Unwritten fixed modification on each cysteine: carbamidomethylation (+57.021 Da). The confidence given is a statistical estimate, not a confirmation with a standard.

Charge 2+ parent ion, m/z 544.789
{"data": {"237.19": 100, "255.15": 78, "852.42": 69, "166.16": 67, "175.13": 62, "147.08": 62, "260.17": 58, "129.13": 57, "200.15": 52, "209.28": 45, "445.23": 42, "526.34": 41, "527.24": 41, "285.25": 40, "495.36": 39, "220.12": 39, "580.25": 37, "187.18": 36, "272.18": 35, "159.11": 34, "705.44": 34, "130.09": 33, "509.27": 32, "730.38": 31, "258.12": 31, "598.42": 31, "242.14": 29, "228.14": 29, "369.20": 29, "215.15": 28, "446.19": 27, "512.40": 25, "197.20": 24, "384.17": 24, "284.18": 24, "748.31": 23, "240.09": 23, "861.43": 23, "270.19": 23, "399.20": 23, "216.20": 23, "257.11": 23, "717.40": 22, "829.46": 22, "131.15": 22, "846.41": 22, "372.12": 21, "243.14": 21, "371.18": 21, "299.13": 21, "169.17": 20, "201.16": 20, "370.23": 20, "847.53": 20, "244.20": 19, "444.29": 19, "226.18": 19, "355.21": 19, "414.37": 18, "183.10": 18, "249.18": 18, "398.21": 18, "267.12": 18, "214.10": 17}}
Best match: VHFTSQEIK
Est. probability: 0.99
PTMs: none
Chemical formula: C49H77N13O15
Bonds covered: 5 of 8
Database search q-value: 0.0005
Protein match: tRNA pseudouridine synthase Pus10 (PUS10, Q3MIT2)
Protein's organism: Homo sapiens
Precursor neutral mass: 1087.563 Da
Assigned peaks: 147.08: y1+ | 260.17: y2+ | 705.44: y6+ | 852.42: y7+ | 495.36: y8++ | 237.19: b2+ | 384.17: b3+ | 829.46: b7+ | 129.13: y1-H2O+ | 242.14: y2-H2O+ | 371.18: y3-H2O+

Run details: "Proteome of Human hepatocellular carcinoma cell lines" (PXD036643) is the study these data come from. Organism of origin: Homo sapiens. Sample details: run type: fraction series; strain: HCCLM3; material: cultured cells; health: hepatocellular carcinoma; medium: DMEM with 10% fetal bovine serum; extract: whole-cell lysate tryptic peptides, high-pH reversed-phase fractionated; fraction: 3. Cleavage enzyme: trypsin. Acquired on Q Exactive HF with HCD. The fragment scans are low resolution (about ±0.5 m/z).